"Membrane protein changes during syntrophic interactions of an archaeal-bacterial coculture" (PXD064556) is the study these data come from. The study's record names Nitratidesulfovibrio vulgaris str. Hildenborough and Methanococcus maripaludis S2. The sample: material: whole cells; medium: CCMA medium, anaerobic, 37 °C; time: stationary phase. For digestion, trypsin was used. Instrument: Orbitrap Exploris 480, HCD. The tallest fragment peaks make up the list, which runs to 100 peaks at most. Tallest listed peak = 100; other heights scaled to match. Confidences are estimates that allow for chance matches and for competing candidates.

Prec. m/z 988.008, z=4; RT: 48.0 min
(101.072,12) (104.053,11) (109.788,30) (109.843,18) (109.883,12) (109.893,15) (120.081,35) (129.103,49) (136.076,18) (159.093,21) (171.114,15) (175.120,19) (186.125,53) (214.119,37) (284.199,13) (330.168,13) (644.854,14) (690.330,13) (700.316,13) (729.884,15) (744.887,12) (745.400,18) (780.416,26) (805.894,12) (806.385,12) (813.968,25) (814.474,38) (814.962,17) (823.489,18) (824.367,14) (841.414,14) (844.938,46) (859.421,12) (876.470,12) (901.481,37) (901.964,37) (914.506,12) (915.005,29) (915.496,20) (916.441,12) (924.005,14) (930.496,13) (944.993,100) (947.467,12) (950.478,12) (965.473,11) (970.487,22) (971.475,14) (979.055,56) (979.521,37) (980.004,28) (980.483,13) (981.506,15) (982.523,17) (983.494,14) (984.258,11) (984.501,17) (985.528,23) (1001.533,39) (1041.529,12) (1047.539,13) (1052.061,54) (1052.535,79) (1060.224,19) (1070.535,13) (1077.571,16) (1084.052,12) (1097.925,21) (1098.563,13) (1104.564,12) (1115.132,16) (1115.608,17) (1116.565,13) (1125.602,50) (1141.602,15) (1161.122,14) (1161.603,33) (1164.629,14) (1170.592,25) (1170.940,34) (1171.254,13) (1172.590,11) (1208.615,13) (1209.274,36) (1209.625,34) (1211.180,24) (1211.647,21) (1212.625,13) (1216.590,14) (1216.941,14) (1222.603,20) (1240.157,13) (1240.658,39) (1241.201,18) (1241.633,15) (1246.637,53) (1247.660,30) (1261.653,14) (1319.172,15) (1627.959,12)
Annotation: [(175.120, "y1"), (930.496, "y9"), (644.854, "y13²⁺"), (744.887, "y15²⁺"), (780.416, "y16²⁺"), (844.938, "y17²⁺"), (901.481, "y18²⁺"), (944.993, "y19²⁺"), (1001.533, "y20²⁺"), (1052.061, "y21²⁺"), (1125.602, "y22²⁺"), (1161.122, "y23²⁺"), (1211.647, "y24²⁺"), (1240.157, "y25²⁺"), (1222.603, "y36³⁺"), (171.114, "b2"), (284.199, "b3"), (1115.608, "y11-NH3"), (1047.539, "b10-NH3"), (805.894, "b16-H2O²⁺"), (806.385, "b16-NH3²⁺"), (841.414, "b17-H2O²⁺"), (965.473, "b19-H2O²⁺"), (983.494, "prec-H2O⁴⁺"), (330.168, "SIE internal"), (104.053, "imm(M)"), (120.081, "imm(F)")]
Interpretation: LGLPMMVAHNTSSMGTAFTISIEAAEGVTTGVSAADRVR (fairly high)
Formula: C167H278N48O56S3 | Intensity explained: 29% | Protein: 3,4-dihydroxy-2-butanone 4-phosphate synthase (ribB, Q72B63) | Protein positions: 78-116 | Protein's organism: Nitratidesulfovibrio vulgaris